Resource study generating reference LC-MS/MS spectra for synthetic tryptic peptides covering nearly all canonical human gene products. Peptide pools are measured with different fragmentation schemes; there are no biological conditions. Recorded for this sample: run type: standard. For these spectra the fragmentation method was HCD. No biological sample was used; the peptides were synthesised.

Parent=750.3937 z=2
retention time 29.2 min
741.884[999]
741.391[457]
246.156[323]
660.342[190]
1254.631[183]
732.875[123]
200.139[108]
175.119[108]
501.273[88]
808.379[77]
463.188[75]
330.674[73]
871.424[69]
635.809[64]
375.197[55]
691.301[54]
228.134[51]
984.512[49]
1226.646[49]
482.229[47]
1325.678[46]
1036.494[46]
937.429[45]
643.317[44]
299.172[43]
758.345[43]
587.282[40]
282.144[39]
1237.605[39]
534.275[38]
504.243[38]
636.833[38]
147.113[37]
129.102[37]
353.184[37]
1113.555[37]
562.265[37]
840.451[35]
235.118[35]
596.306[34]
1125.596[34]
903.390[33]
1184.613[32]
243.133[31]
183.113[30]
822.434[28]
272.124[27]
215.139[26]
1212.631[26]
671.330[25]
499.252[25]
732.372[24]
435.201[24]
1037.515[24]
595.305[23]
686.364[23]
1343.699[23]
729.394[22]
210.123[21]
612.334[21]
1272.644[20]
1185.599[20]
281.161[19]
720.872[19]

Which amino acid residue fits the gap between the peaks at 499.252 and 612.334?
Here the gap is 113.082, a match for leucine or isoleucine (L/I) with its residue mass of 113.084.

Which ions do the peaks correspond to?
175.119 (y1+ +R), 246.156 (y2+ +A), 375.197 (y3+ +E), 504.243 (y4+ +E), 660.342 (y5+ +R), 501.273 (y8++ +LLD), 1272.644 (y11+ +AAE), 636.833 (y11++), 686.364 (y12++ +V), 228.134 (b2+ +QV), 299.172 (b3+ +A), 499.252 (b5+ +AE), 612.334 (b6+ +L), 840.451 (b8+ +LD), 1125.596 (b10+ +RE), 1254.631 (b11+ +E), 1325.678 (b12+ +A), 643.317 (y5-NH3+), 758.345 (y6-NH3+), 871.424 (y7-NH3+), 984.512 (y8-NH3+), 1113.555 (y9-NH3+), 210.123 (b2-H2O+), 281.161 (b3-H2O+), 282.144 (b3-NH3+), 353.184 (b4-NH3+), 482.229 (b5-NH3+), 595.305 (b6-NH3+), 822.434 (b8-H2O+), 1237.605 (b11-NH3+), 200.139 (a2+), 1226.646 (a11+), 741.391 (precursor-H2O++), 741.884 (precursor-NH3++), 215.139 (EL-CO internal), 243.133 (EL internal), 272.124 (AAE internal)

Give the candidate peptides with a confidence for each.
  QVAAELLDREEAR (0.99)

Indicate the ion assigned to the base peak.
Assignment for m/z 741.884: precursor-NH3++, i.e. the whole peptide after loss of ammonia.

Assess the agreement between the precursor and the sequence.
The computed m/z is 750.3943; the error is therefore -0.7 ppm.

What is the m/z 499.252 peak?
m/z 499.252 is assigned as b5+, that is, the first 5 residues (QVAAE), charge 1+.

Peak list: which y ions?
y1, y2, y3, y4, y5, y8, y11 and y12.